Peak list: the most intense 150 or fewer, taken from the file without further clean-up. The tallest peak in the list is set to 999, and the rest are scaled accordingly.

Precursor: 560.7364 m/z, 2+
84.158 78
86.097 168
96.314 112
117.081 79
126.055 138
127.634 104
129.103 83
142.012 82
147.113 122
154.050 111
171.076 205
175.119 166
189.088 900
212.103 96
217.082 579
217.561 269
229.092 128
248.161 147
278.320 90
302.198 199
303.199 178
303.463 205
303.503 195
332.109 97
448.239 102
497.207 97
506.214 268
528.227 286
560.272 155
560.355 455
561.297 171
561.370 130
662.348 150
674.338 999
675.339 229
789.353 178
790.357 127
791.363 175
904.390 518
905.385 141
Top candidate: SEDDPEAETK
P(correct): 99%
Share of listed intensity explained: 48% | Bonds covered: 6 of 9 | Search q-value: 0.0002 | Stretches of unproven order: S1-E2, P5-E6, A7-E8
Interpreted peaks: 129.103 -> y1-H2O, 147.113 -> y1, 189.088 -> a2, 217.082 -> b2, 248.161 -> y2, 332.109 -> b3, 448.239 -> y4, 528.227 -> internal PEAET, 674.338 -> y6, 675.339 -> y6 isotope, 904.390 -> y8, 905.385 -> y8 isotope

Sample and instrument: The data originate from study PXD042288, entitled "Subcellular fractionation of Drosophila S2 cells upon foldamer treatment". The material is from Drosophila melanogaster. Conditions of this sample: material: cultured cells; medium: Schneider's Drosophila medium; time: 48 h. Cleaved with trypsin. The spectra come from Q Exactive HF, and fragmentation was by HCD.